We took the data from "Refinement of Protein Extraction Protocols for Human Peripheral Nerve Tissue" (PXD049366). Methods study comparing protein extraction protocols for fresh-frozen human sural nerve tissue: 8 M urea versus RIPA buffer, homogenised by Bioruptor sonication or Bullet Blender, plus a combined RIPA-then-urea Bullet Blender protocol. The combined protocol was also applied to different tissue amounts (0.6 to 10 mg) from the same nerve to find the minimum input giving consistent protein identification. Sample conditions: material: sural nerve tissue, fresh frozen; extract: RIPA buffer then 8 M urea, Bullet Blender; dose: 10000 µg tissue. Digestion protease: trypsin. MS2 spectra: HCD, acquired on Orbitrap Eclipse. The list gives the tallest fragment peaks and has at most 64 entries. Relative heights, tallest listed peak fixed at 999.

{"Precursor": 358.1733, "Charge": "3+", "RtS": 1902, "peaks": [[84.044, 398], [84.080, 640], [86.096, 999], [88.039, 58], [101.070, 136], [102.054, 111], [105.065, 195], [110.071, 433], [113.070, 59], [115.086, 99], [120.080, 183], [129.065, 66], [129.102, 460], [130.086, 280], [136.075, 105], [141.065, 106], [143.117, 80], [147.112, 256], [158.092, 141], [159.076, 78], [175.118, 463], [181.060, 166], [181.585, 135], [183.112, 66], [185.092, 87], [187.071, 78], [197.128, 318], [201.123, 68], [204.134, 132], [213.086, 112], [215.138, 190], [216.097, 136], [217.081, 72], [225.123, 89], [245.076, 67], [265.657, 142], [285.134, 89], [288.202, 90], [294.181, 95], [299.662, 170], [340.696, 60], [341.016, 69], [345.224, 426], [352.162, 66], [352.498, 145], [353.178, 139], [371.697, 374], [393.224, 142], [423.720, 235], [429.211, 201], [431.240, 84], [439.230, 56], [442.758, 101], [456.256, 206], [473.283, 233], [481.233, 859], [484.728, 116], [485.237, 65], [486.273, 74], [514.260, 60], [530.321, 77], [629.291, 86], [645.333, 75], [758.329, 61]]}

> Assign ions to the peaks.
84.080 imm K-NH3; 129.102 y1-H2O; 110.071 imm H; 84.044 imm Q-NH3; 371.697 y6++; 130.086 y1-NH3; 147.112 y1; 429.211 y7++; 120.080 imm F; 352.498 precursor-NH3+++; 265.657 y4++; 101.070 imm Q; 216.097 b2; 484.728 y8-NH3++; 294.181 y2; 431.240 y3; 645.333 y5; 352.162 internal DVH; 88.039 imm D

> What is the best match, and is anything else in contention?
* SQDPDVHFK [very strong, 99%]

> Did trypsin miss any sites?
No missed cleavages.

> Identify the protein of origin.
Clathrin heavy chain 1 (CLTC, Q00610), residues 722 to 730.

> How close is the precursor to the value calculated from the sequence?
The theoretical m/z is 358.1735, which gives an error of -0.4 ppm.

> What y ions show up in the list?
y1, y2, y3, y4, y5, y6 and y7.